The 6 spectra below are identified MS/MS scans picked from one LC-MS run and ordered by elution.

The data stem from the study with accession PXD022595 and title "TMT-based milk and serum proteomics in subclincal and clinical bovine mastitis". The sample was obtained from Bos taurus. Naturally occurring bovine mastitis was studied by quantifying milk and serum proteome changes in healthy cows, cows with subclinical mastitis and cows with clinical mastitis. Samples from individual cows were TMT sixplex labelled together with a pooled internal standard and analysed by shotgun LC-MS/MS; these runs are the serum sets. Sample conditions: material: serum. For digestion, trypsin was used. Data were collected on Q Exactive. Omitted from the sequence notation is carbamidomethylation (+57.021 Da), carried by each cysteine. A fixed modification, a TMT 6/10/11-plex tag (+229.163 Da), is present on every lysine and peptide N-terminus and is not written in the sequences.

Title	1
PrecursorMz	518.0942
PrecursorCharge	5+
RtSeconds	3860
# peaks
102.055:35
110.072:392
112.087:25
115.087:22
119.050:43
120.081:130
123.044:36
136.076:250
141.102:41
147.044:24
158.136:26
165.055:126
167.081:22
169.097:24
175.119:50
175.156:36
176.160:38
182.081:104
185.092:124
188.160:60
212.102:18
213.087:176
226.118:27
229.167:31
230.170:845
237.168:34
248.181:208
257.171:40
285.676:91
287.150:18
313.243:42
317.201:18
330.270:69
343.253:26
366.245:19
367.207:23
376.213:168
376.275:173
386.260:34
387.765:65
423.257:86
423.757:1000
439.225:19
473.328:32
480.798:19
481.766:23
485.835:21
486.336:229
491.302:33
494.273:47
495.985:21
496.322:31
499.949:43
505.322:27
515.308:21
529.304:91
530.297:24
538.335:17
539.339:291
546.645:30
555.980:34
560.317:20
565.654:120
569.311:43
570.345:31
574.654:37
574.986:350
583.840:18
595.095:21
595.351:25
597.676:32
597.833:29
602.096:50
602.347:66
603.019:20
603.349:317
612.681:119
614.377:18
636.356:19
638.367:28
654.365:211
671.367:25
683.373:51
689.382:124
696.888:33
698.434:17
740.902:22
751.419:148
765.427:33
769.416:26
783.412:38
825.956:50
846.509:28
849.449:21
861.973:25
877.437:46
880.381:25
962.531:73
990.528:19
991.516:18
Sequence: SGKDPNHFRPAGLPDKY (prob. 99%)
Error: +0.9 ppm
Bond coverage: 13 of 16
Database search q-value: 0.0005
Ion assignments: y1+ 182.081, y2+ 539.339, y3+ 654.365, y4+ 751.419, y4++ 376.213, y10++ 696.888, y11++ 765.427, b1+ 317.201, b3++ 366.245, b4+ 846.509, b4++ 423.757, b6++ 529.304, b7++ 597.833, b8++ 671.367, b9+++ 499.949, b11+++ 555.980, b12++ 861.973, b12+++ 574.986, b13+++ 612.681, b15+++ 683.373, y3-H2O+ 636.356, y4-H2O++ 367.207, b9-NH3++ 740.902, internal PA-CO 141.102, internal PA 169.097, internal DP-CO 185.092, internal PN 212.102, internal DP 213.087, internal PAG 226.118, internal KDP 570.345, Imm-H 110.072, Imm-R-NH3 112.087, Imm-F 120.081, Imm-Y 136.076, cleaved tag 230.170

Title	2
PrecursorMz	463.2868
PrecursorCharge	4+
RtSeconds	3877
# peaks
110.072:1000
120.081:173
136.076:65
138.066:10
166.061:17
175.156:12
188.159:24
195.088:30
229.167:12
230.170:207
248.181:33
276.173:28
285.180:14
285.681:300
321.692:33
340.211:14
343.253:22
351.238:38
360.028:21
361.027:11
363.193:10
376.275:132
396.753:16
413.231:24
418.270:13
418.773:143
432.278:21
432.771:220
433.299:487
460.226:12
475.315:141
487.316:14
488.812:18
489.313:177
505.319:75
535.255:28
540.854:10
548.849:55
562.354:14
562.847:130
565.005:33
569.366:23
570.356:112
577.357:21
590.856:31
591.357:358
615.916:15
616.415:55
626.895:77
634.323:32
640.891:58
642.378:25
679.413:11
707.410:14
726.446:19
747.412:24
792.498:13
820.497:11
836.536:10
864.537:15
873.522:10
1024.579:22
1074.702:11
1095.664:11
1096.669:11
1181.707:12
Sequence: GKGYIFGVHGK (prob. 99%)
Error: -0.1 ppm
Bond coverage: 8 of 10
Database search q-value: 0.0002
Protein match: Pentraxin family member (CRP, C4T8B4)
Species: Bos taurus
Ion assignments: y1+ 376.275, y2+ 433.299, y3+ 570.356, y3++ 285.681, y5+ 726.446, y6+ 873.522, b3++ 351.238, b4+ 864.537, b4++ 432.771, b5++ 489.313, b6++ 562.847, b7+ 1181.707, b7++ 591.357, b8++ 640.891, a4+ 836.536, internal HG 195.088, Imm-H 110.072, Imm-F 120.081, Imm-Y 136.076, cleaved tag 230.170

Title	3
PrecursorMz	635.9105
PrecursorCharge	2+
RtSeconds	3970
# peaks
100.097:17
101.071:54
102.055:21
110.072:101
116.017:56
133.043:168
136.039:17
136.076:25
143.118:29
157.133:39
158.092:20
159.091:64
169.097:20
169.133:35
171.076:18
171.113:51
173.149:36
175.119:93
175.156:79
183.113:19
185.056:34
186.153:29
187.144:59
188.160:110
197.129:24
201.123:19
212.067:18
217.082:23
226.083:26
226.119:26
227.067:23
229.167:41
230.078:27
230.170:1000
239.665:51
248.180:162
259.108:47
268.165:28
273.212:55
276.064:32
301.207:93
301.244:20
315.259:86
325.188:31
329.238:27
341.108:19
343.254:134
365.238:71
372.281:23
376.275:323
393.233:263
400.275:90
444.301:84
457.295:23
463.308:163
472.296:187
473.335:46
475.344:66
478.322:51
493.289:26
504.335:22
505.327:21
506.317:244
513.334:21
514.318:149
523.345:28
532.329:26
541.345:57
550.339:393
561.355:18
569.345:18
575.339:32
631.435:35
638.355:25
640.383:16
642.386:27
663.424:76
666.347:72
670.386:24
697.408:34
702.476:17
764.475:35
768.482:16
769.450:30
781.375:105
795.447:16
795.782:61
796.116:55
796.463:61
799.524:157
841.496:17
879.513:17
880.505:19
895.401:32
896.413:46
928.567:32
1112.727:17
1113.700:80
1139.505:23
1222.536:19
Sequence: LEPAGVVK (prob. 99%)
Error: +0.2 ppm
Bond coverage: 7 of 7
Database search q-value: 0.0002
Protein match: Coagulation factor XII (F12, P98140)
Species: Bos taurus
Ion assignments: y1+ 376.275, y2+ 475.344, y4+ 631.435, y5+ 702.476, y6+ 799.524, y7+ 928.567, b1+ 343.254, b2+ 472.296, b3+ 569.345, b4+ 640.383, b5+ 697.408, a1+ 315.259, a2+ 444.301, Imm-E 102.055, cleaved tag 230.170
Probable second peptide in the scan: YICDNQDTISSK (3+), giving y2+ 463.308, b2+ 506.317, y3+ 550.339, y4+ 663.424, b3+ 666.347, y5+ 764.475, b4+ 781.375

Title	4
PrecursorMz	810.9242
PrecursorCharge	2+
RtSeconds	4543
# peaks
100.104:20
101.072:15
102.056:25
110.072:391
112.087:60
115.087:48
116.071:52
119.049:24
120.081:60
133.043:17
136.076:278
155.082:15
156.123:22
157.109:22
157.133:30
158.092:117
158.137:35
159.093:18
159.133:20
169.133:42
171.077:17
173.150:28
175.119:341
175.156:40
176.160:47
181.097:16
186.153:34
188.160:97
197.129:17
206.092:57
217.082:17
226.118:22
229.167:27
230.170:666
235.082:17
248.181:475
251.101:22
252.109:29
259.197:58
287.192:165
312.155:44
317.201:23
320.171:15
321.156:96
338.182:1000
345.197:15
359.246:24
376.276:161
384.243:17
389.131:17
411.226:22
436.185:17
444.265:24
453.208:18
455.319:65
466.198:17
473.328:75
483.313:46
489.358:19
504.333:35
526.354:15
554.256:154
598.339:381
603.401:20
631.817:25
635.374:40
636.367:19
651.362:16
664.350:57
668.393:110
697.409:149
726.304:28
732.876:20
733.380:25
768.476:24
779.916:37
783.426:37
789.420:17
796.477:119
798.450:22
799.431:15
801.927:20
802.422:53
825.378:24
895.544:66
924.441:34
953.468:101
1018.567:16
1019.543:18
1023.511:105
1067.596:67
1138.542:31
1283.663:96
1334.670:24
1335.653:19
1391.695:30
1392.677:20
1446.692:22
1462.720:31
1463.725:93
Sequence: GPVDVVVGDTDYR (prob. 99%)
Error: -1.2 ppm
Bond coverage: 11 of 12
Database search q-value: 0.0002
Protein match: Complement component C8 gamma chain (C8G, A0A3Q1MRQ2)
Species: Bos taurus
Ion assignments: y1+ 175.119, y2+ 338.182, y3+ 453.208, y4+ 554.256, y6+ 726.304, y7+ 825.378, y8+ 924.441, y9+ 1023.511, y10+ 1138.542, y12+ 1334.670, b1+ 287.192, b2+ 384.243, b3+ 483.313, b4+ 598.339, b5+ 697.409, b6+ 796.477, b7+ 895.544, b9+ 1067.596, b11+ 1283.663, y1-H2O+ 157.109, y1-NH3+ 158.092, y2-H2O+ 320.171, y2-NH3+ 321.156, y3-NH3+ 436.185, a1+ 259.197, a3+ 455.319, a6+ 768.476, precursor-H2O++ 801.927, internal PV-CO 169.133, internal PV 197.129, internal DT 217.082, internal PVD 312.155, internal GDTD 389.131, internal PVDV 411.226, Imm-R-NH3 112.087, Imm-Y 136.076, cleaved tag 230.170

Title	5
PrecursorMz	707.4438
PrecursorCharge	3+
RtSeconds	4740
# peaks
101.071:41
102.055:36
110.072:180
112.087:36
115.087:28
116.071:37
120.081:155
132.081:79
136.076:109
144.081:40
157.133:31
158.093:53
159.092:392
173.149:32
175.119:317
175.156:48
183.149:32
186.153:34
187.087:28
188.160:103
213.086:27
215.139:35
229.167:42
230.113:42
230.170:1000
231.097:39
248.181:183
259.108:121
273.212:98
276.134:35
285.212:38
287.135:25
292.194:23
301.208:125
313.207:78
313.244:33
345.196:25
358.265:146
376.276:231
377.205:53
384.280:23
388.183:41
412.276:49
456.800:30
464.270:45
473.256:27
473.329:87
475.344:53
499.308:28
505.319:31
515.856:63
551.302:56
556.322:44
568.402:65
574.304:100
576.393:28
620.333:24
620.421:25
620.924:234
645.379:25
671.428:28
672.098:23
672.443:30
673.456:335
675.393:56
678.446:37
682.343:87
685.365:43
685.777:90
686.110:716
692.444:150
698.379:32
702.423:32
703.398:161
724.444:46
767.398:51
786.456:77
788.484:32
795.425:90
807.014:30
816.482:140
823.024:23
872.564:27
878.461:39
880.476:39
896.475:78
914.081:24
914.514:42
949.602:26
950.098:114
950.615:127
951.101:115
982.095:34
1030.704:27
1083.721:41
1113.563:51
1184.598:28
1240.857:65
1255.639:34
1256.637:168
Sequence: M[Oxidation]VSGFIPLKPTVK (prob. 99%)
Error: +2.3 ppm
Bond coverage: 10 of 12
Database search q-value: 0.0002
Protein match: Alpha-2-macroglobulin (A2M, Q7SIH1)
Species: Bos taurus
Ion assignments: y1+ 376.276, y2+ 475.344, y3+ 576.393, y4+ 673.456, y5+ 1030.704, y5++ 515.856, y7+ 1240.857, y7++ 620.924, y11++ 823.024, y12++ 872.564, b1+ 377.205, b4+ 620.333, b5+ 767.398, b6+ 880.476, b9++ 724.444, y1-H2O+ 358.265, b2-CH4SO+ 412.276, b3-CH4SO+ 499.308, b5-CH4SO+ 703.398, b6-CH4SO+ 816.482, precursor-CH4SO+++ 686.110, Imm-F 120.081, cleaved tag 230.170
Probable second peptide in the scan: AYSMLTITER (2+), giving y1+ 175.119, b2+ 464.270, b3+ 551.302, b4+ 682.343, b5+ 795.425, b6+ 896.475, y9+ 1113.563

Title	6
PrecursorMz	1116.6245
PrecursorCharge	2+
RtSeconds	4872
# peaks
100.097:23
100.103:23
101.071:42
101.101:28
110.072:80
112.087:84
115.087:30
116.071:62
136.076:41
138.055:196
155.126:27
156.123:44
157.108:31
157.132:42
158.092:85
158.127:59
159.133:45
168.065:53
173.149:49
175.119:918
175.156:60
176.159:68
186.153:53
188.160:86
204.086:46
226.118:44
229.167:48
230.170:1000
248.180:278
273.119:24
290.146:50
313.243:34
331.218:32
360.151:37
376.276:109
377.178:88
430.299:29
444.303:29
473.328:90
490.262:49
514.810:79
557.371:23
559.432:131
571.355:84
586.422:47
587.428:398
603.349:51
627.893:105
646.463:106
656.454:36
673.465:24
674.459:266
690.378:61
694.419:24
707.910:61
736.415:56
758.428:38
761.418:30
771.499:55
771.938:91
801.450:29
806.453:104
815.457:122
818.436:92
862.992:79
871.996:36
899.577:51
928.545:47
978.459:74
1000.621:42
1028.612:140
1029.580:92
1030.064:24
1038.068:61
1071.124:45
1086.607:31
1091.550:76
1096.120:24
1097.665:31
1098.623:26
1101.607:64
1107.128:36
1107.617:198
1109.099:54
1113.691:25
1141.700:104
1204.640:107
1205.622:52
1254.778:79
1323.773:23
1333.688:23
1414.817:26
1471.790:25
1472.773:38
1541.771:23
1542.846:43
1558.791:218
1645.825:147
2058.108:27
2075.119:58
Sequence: KSPQELLCGASLISDR (prob. 99%)
Error: -0.2 ppm
Bond coverage: 14 of 15
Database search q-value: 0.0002
Protein match: Prothrombin (F2, P00735)
Species: Bos taurus
Ion assignments: y1+ 175.119, y2+ 290.146, y3+ 377.178, y4+ 490.262, y5+ 603.349, y6+ 690.378, y7+ 761.418, y8+ 818.436, y9+ 978.459, y10+ 1091.550, y11+ 1204.640, y12+ 1333.688, y14+ 1558.791, y15+ 1645.825, b1+ 587.428, b2+ 674.459, b4+ 899.577, b5+ 1028.612, b6+ 1141.700, b7+ 1254.778, b8+ 1414.817, b8++ 707.910, b9++ 736.415, b10++ 771.938, b11++ 815.457, b12++ 871.996, b13++ 928.545, b15+ 2058.108, b15++ 1029.580, y1-H2O+ 157.108, y1-NH3+ 158.092, y2-NH3+ 273.119, y3-NH3+ 360.151, y14-NH3+ 1541.771, b2-H2O+ 656.454, b11-H2O++ 806.453, b12-H2O++ 862.992, a1+ 559.432, a2+ 646.463, a5+ 1000.621, precursor-H2O++ 1107.617, internal PQ 226.118, Imm-Q 101.071, Imm-R-NH3 112.087, cleaved tag 230.170